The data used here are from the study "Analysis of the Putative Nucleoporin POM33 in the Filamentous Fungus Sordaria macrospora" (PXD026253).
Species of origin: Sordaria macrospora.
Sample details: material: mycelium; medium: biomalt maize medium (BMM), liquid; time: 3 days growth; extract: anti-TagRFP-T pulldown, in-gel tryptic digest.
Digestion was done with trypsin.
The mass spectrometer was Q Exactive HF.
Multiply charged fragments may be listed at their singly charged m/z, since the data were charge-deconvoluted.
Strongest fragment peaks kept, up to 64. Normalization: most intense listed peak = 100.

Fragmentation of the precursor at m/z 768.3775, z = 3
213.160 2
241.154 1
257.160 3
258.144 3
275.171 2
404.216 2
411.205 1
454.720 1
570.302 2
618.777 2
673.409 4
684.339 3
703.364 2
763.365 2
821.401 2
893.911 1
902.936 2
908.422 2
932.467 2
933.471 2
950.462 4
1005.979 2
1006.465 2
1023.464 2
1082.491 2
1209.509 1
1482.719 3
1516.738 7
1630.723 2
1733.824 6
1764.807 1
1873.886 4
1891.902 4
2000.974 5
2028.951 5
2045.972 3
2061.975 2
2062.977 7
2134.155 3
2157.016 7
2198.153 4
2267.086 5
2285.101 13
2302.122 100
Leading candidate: [+27.9949]-IVYLRPGYGSSSSSHNASHQK
Estimated probability: 85%
PTMs: formylation on the N-terminus
Calculated monoisotopic mass: 2302.1091 Da
Precursor mass error: +0.7 ppm
Bonds covered: 13 of 20
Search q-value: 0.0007
From protein: Dihydroxyacetone kinase (SMACR_02626, A0A8S9A4M4)
Location: 36-56
Protein's organism: Sordaria macrospora
Peak identities:
213.160 → a(2)
241.154 → b(2)
257.160 → y(2)-H2O
258.144 → y(2)-NH3
275.171 → y(2)
404.216 → b(3)
411.205 → y(7)++
454.720 → y(8)++
570.302 → y(5)
673.409 → b(5)
684.339 → y(6)
821.401 → y(7)
893.911 → y(17)++
902.936 → b(17)++
908.422 → y(8)
950.462 → y(18)++
1005.979 → b(19)-H2O++
1006.465 → b(19)-NH3++
1023.464 → y(19)-NH3++
1082.491 → y(10)
1482.719 → b(14)
1630.723 → y(16)
1733.824 → b(16)
1873.886 → b(18)-H2O
1891.902 → b(18)
2028.951 → b(19)
2045.972 → y(19)-NH3
2062.977 → y(19)
2157.016 → b(20)